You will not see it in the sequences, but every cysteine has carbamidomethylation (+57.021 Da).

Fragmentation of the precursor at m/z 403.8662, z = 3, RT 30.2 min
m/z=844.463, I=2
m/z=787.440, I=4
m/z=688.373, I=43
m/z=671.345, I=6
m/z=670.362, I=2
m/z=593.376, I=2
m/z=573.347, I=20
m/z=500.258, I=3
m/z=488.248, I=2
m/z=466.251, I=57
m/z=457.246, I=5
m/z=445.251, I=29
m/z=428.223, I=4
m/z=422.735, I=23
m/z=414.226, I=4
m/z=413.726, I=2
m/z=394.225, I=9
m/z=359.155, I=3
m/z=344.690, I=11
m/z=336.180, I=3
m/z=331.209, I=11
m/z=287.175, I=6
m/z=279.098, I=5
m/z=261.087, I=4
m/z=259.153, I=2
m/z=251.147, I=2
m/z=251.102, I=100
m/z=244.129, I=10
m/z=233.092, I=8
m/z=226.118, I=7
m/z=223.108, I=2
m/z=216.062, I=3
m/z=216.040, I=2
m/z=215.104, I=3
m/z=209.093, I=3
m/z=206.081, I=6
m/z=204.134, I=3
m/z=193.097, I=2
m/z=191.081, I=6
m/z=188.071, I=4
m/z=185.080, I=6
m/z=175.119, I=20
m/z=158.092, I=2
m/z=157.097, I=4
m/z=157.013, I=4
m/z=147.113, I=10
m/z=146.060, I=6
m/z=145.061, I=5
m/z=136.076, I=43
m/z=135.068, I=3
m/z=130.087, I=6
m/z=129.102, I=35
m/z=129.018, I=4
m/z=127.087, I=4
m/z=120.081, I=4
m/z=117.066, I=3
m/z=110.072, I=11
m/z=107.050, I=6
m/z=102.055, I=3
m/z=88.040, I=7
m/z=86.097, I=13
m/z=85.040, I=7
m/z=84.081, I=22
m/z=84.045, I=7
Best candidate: DYSGVDKNGVR
Reliability: confident
Modifications: none
Chemical formula: C50H80N16O19
Calculated mass: 1208.5786 Da
Precursor mass error: -1.5 ppm
Explained intensity: 77%
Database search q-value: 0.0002
Protein's organism: Segatella baroniae
Observed mass: 1208.577 Da
Order not fixed by the main ion series: D1-Y2, G9-V10
Fragment annotation: y(1)+ 175.12 | y(3)+ 331.21 | y(4)+ 445.25 | y(5)+ 573.35 | y(5)++ 287.18 | y(6)+ 688.37 | y(6)++ 344.69 | y(7)+ 787.44 | y(7)++ 394.23 | y(8)+ 844.46 | y(8)++ 422.74 | y(9)++ 466.25 | b(2)+ 279.10 | y(1)-NH3+ 158.09 | y(4)-NH3+ 428.22 | y(6)-H2O+ 670.36 | y(6)-NH3+ 671.35 | y(6)-NH3++ 336.18 | y(8)-H2O++ 413.73 | y(8)-NH3++ 414.23 | y(9)-H2O++ 457.25 | b(2)-H2O+ 261.09 | a(1)+ 88.04 | a(2)+ 251.10 | internal-SG-CO 117.07 | internal-GV-CO 129.10 | internal-SG 145.06 | internal-GV 157.10 | internal-VD 215.10 | internal-DK 244.13 | internal-SGVD 359.16 | immonium K-NH3 84.08 | immonium Y 136.08

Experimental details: Sample origin: Segatella baroniae B14. Experimental condition: strain: B14; material: cells; medium: M2-B. Cleavage enzyme: trypsin. Instrument: Q Exactive HF, HCD.